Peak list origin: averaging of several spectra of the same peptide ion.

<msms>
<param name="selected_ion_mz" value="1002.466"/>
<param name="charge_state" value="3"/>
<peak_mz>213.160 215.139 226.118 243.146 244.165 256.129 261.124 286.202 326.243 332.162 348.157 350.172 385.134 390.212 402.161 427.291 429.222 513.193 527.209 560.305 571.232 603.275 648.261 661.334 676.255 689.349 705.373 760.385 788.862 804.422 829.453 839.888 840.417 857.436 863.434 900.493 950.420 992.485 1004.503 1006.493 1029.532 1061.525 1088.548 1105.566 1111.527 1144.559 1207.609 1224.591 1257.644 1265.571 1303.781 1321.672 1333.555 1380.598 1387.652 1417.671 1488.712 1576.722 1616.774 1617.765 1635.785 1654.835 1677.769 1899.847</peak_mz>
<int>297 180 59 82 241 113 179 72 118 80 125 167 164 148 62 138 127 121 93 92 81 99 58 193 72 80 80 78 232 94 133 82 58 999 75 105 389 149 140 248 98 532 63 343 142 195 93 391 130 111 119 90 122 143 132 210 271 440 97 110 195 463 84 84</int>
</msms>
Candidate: NKFPAFTGELPN(+0.98)GDQ(+0.98)YYGFPAENDALK, probability 0.99
Modified residues: deamidation on N12 and deamidation on Q15; Explained intensity: 38%; Bond coverage: 14 of 26; Protein: N-methyl-L-tryptophan oxidase (solA, P40874); Position in protein: 233-259; Taxon: Escherichia coli; Order not shown by the fragments: N1-K2, P4-F6, T7-G8, P11-Q15, N23-K27
Assignments:
| m/z | ion |
|---|---|
| 560.305 | y5 |
| 689.349 | y6 |
| 760.385 | y7 |
| 857.436 | y8 |
| 429.222 | y8^2 |
| 1004.503 | y9 |
| 1061.525 | y10 |
| 1224.591 | y11 |
| 1387.652 | y12 |
| 243.146 | b2 |
| 390.212 | b3 |
| 705.373 | b6 |
| 863.434 | b8 |
| 992.485 | b9 |
| 1105.566 | b10 |
| 840.417 | y8-NH3 |
| 226.118 | b2-NH3 |
| 1088.548 | b10-NH3 |
| 385.134 | internal PN(+0.98)GD |
| 513.193 | internal Q(+0.98)YYG |
| 527.209 | internal PAEND |
| 603.275 | internal PAFTGE |

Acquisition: Sample organism: Escherichia coli. The experiment used HCD for fragmentation.